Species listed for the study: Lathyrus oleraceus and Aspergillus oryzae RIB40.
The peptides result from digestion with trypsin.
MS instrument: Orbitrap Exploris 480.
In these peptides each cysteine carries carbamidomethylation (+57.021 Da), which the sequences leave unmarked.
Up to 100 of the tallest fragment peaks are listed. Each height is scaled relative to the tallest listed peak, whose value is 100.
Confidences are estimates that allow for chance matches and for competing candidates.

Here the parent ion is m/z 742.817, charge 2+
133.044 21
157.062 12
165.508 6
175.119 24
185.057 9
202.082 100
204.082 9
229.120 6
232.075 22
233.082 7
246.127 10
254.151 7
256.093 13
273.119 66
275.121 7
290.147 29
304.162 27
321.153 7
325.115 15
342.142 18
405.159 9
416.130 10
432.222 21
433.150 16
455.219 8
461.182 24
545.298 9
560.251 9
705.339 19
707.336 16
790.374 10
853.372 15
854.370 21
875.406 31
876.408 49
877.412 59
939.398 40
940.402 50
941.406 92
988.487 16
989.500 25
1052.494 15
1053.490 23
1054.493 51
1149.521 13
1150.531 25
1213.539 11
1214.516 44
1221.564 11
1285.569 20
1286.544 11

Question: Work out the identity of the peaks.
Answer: 133.04 = imm. C(cam) | 175.12 = y1+ | 185.06 = b2-NH3+ | 202.08 = b2+ | 256.09 = b3-NH3+ | 273.12 = b3+ | 304.16 = y2+ | 405.16 = a4+ | 416.13 = b4-NH3+ | 432.22 = y3+ | 433.15 = b4+ | 545.30 = y4+ | 705.34 = y5+ | 875.41 = y7-CH4SO+ | 939.40 = y7+ | 988.49 = y8-CH4SO+ | 1052.49 = y8+

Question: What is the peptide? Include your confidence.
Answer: SNACLSM(ox)CLQER
Estimated confidence: 99%

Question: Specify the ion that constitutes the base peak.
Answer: m/z 202.082 is b2+: the first 2 residues (SN), charge 1+.

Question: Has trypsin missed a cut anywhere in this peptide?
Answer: Missed cleavages: none.

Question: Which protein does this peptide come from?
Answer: AsorizinA (oeiA, A0A0H5BJN0, Aspergillus oryzae), residues 25 to 36; it is shared, with other genes numbering 1.

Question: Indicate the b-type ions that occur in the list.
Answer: b2, b3 and b4.